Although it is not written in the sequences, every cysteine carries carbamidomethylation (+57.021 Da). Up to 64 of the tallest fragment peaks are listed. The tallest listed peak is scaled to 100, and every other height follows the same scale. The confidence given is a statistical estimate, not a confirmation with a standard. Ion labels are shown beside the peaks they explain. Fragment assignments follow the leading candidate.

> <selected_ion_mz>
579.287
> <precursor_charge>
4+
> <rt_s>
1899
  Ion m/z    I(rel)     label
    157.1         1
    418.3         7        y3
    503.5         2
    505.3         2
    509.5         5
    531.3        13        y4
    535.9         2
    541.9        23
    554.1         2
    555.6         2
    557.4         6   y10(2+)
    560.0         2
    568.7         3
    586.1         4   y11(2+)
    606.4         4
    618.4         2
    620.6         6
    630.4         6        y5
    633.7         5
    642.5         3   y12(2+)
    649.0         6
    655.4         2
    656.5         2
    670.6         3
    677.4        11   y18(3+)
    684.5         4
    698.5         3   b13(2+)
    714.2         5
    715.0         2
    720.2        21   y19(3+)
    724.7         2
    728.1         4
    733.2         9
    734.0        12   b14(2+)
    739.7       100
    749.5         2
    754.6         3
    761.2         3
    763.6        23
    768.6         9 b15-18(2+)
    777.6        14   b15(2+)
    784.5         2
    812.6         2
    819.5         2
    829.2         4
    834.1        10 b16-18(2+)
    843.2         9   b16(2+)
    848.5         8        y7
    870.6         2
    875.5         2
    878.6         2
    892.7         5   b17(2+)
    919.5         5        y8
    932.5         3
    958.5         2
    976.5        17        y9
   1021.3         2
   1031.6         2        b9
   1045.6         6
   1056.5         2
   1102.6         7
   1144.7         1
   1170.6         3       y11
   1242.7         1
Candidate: VGEMERDTIIGHGASMVLNER (prob. 99%)
Mods: none
Formula: C95H160N30O33S2
Monoisotopic mass: 2313.1205 Da
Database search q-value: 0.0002
Observed mass: 2313.119 Da

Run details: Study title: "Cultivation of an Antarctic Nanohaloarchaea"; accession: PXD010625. Cleaved with trypsin. The spectra were recorded on Orbitrap Fusion Lumos. Fragments were measured at unit resolution, so match them within 0.5 m/z.